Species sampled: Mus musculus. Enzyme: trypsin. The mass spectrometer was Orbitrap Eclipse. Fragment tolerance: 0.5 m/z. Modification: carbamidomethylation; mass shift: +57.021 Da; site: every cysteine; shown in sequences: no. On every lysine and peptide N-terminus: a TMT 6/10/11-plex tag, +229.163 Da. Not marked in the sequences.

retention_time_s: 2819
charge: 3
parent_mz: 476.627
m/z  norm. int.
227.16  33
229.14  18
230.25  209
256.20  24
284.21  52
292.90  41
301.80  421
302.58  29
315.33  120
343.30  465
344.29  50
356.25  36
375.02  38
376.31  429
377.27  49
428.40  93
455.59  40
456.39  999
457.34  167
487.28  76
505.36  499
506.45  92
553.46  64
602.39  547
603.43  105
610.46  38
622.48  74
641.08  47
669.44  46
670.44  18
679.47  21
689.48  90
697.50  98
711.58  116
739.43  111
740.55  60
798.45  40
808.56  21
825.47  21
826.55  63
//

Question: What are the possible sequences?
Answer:
  LLPWSPEK (confidence 99%)

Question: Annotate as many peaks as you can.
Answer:
y3^2 301.80
a1 315.33
b1 343.30
y1 376.31
y1 13C 377.27
a2 428.40
b2 456.39
b2 13C 457.34
y2 505.36
y2 13C 506.45
b3 553.46
y3 602.39
y3 13C 603.43
y4 689.48
b4 739.43
b4 13C 740.55
b5-H2O 808.56
b5 826.55

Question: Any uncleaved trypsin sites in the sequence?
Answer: Count: 0.

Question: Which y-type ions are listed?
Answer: y1, y2, y3 and y4.